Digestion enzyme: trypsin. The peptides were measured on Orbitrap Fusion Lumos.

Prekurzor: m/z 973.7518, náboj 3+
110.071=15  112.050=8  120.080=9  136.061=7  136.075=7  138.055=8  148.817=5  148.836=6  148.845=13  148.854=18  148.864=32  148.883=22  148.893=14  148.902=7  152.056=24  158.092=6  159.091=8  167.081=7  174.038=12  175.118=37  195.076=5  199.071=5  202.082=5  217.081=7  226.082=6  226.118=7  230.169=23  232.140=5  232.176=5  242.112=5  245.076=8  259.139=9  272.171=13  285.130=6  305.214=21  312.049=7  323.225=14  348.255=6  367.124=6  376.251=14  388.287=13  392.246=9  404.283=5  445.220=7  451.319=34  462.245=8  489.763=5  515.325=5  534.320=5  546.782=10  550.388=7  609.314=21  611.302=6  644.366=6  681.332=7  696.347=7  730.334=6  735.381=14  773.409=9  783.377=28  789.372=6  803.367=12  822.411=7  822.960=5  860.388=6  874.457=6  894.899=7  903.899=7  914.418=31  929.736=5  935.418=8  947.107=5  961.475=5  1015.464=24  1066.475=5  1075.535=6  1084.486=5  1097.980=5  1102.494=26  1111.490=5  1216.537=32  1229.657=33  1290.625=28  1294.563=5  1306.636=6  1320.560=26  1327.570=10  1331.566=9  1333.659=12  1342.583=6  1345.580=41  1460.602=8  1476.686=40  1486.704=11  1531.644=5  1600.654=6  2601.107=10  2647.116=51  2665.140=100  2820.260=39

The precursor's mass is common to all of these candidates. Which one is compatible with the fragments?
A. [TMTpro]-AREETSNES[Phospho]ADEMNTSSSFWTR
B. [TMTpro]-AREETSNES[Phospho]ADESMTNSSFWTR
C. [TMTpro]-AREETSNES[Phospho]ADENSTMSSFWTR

Candidate C.

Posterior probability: 99%
Peak identities: 1345.580 -> y(11); 1476.686 -> b(11)-H3PO4; 175.118 -> y(1); 1216.537 -> y(10); 914.418 -> y(7); 1290.625 -> b(9)-H3PO4; 783.377 -> y(6); 1102.494 -> y(9); 1015.464 -> y(8); 609.314 -> y(4); 305.214 -> tag ion; 376.251 -> b(1); 803.367 -> b(12)-H3PO4^2; 546.782 -> b(7)^2; 1327.570 -> y(11)-H2O; 120.080 -> imm F; 773.409 -> b(4)-NH3; 259.139 -> y(2)-NH3; 159.091 -> imm W; 1460.602 -> y(12); 462.245 -> y(3); 245.076 -> int DE; 681.332 -> b(10)-H3PO4^2; 217.081 -> int DE-CO; 696.347 -> y(5); 903.899 -> b(14)-H3PO4^2; 445.220 -> y(3)-NH3; 611.302 -> b(8)^2; 860.388 -> b(13)-H3PO4^2; 874.457 -> b(5)-NH3; 1075.535 -> b(7)-NH3; 348.255 -> a(1); 644.366 -> b(3)-NH3; 158.092 -> y(1)-NH3; 1600.654 -> y(14)-H3PO4; 515.325 -> b(2)-NH3; 202.082 -> int SN; 1084.486 -> y(9)-H2O; 1531.644 -> y(13); 489.763 -> b(6)^2